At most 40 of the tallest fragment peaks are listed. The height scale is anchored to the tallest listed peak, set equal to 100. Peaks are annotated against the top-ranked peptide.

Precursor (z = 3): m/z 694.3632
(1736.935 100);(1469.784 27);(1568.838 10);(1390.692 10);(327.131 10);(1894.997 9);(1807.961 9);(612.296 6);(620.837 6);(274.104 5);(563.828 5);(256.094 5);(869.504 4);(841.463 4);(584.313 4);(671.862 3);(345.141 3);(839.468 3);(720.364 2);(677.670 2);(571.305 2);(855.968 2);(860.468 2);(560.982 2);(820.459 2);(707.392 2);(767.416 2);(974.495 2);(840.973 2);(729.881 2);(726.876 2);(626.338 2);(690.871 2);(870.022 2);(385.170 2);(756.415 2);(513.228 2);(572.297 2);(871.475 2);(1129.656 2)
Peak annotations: 620.837 -> y10++, 1469.784 -> y13 +ATG, 1568.838 -> y14 +V, 820.459 -> y15++ +A, 1736.935 -> y16 +P, 1807.961 -> y17 +A, 1894.997 -> y18 +S, 274.104 -> b3 +GES, 345.141 -> b4 +A, 513.228 -> b6 +PA, 612.296 -> b7 +V, 767.416 -> y6-NH3, 690.871 -> y12-H2O++, 726.876 -> y13-NH3++, 860.468 -> y16-NH3++, 256.094 -> b3-H2O, 327.131 -> b4-H2O, 385.170 -> internal ESAP
Proposed peptides:
1) GESAPAVATGDGVK[Carbamidomethyl]EPLNRR (confidence 35%)
2) something unlisted (confidence 65%)
Measured neutral mass: 2080.068 Da

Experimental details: This one is from Caulobacter vibrioides NA1000. The proteins underwent trypsin digestion. Data acquired on timsTOF Pro.